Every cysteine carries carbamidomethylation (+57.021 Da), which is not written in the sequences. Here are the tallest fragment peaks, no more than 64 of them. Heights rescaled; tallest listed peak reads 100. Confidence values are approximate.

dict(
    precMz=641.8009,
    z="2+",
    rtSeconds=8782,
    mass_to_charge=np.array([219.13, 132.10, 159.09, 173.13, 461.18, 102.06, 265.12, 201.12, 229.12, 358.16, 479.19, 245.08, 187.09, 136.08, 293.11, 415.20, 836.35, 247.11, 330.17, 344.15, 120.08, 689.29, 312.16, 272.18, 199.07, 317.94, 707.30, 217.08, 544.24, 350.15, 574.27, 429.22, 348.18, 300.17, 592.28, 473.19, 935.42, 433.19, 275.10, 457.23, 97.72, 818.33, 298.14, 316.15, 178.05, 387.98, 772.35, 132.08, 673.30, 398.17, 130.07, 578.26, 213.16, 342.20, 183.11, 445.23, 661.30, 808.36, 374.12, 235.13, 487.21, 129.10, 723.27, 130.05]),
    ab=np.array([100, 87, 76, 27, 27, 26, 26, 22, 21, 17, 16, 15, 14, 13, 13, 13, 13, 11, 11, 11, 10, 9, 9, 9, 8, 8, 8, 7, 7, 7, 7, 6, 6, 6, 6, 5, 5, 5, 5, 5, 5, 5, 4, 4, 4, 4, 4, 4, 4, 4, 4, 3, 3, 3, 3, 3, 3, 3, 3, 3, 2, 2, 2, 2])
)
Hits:
- EYWLDEVESL, probability 0.99
PTMs: none | Chemical formula: C59H83N11O21 | Theoretical neutral mass: 1281.5765 Da | Precursor mass error: +8.4 ppm | Bonds covered: 8 of 9 | Protein match: phosphoenolpyruvate carboxykinase (GTP) (NEMVEDRAFT_v1g166171, A7S417) | Taxon: Nematostella vectensis | Order not fixed by the main ion series: E1-Y2
Ions assigned:
ion	m/z
a1	102.06
y1	132.10
Y immonium	136.08
W immonium	159.09
internal-ES-H2O	199.07
y2-H2O	201.12
internal-ES	217.08
y2	219.13
internal-LD	229.12
internal-DE	245.08
a2	265.12
internal-WL-CO	272.18
b2-H2O	275.10
b2	293.11
internal-VES-H2O	298.14
internal-WL	300.17
internal-VES	316.15
y3-H2O	330.17
internal-DEV	344.15
y3	348.18
internal-YW	350.15
internal-LDE	358.16
internal-WLD	415.20
internal-LDEV	457.23
b3-H2O	461.18
internal-DEVE	473.19
b3	479.19
internal-WLDE	544.24
b4-H2O	574.27
internal-YWLD	578.26
b4	592.28
b5-H2O	689.29
b5	707.30
a6	808.36
b6-H2O	818.33
b6	836.35
b7	935.42

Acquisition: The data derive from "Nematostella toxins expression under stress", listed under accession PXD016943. The sample material stems from Nematostella vectensis. Conditions of this sample: material: whole polyps (3 females pooled); strain: North Carolina population; treatment: control (20 °C, normal conditions). Peptides were produced with trypsin as the protease. The peptide ions were fragmented by HCD; the mass spectrometer was Q Exactive.